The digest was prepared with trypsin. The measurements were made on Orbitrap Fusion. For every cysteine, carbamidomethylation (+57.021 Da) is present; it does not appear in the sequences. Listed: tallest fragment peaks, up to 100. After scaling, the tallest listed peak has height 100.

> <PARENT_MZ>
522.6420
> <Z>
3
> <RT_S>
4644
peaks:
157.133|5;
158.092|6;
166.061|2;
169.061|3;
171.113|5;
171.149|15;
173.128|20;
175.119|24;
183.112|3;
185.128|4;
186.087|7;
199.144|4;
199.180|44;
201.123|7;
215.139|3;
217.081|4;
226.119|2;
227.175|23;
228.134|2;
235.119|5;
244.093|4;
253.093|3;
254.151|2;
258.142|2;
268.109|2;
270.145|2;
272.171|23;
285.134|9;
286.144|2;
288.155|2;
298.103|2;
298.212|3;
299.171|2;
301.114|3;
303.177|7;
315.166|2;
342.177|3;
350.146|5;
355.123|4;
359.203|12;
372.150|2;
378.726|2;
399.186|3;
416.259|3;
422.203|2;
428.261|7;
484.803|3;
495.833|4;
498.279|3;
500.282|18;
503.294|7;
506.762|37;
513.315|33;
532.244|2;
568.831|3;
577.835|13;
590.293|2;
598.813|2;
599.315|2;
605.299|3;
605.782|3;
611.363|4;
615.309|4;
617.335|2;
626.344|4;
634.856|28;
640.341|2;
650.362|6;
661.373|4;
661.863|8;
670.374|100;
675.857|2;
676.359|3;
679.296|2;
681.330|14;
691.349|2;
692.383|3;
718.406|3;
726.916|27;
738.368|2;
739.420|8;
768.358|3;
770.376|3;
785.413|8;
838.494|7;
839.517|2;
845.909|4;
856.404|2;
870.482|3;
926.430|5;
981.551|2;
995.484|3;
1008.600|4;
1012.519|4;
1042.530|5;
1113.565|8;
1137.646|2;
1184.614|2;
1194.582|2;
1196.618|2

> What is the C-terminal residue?
Arginine, written R.

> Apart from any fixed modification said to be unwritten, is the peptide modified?
The answer is no.

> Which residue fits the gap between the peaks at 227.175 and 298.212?
Spacing 71.037 -> alanine (A), residue mass 71.037.

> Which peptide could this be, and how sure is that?
1) ILANEGLVQLRPSR	near certain, 99%

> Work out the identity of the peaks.
ion	m/z
y1 +R	175.119
y3 +PS	359.203
y6²⁺ +QLR	378.726
y7²⁺ +V	428.261
y8²⁺ +L	484.803
y9²⁺ +G	513.315
y10²⁺ +E	577.835
y11²⁺ +N	634.856
y12²⁺ +A	670.374
y13²⁺ +L	726.916
b2 +IL	227.175
b3 +A	298.212
y1-NH3	158.092
y3-NH3	342.177
y4-NH3	498.279
y5-NH3	611.363
y6-NH3	739.420
y7-NH3	838.494
y9-NH3	1008.600
y10-NH3	1137.646
y10-H2O²⁺	568.831
y11-NH3²⁺	626.344
y12-H2O²⁺	661.373
y12-NH3²⁺	661.863
y13-NH3²⁺	718.406
a2	199.180
int. LA-CO	157.133
int. GL	171.113
int. LA	185.128
int. AN	186.087
int. VQ	228.134
int. NE	244.093
int. LAN	299.171
int. NEG	301.114
int. ANEG	372.150

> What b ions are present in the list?
b2 and b3.

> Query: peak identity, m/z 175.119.
The peak at m/z 175.119 is the ion y1, which here means the last residue (R), charge 1+.

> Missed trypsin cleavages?
Count: 0.

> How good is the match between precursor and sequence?
The deviation from the calculated m/z of 522.6423 is -0.5 ppm.